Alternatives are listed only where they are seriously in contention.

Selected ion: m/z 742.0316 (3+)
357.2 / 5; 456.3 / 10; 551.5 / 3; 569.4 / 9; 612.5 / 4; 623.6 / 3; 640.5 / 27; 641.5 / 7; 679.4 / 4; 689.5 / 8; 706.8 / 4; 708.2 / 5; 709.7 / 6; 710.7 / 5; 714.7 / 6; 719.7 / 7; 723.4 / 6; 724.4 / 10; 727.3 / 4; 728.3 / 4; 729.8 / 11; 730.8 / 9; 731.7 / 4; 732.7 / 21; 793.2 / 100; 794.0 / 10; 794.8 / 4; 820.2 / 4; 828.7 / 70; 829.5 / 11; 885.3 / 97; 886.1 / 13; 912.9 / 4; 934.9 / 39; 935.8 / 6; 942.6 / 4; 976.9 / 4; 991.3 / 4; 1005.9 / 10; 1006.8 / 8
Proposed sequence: GGELVLAPGNESNPHQQWYK
Confidence: 0.90
Calculated monoisotopic mass: 2223.0709 Da | Matched intensity: 64% | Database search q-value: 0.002 | Stretches of unproven order: G1-E3, P8-K20
Annotated peaks: y13++ at 793.2; y14++ at 828.7; y15++ at 885.3; y16++ at 934.9; y17++ at 991.3; b4 at 357.2; b5 at 456.3; b6 at 569.4; b7 at 640.5; b7 isotope at 641.5

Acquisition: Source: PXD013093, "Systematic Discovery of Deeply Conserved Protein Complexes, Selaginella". The sample comes from Selaginella moellendorffii. Cleaved with trypsin. The measurements were made on Orbitrap Fusion Lumos. Low-resolution MS/MS; allow 0.5 m/z on fragment masses.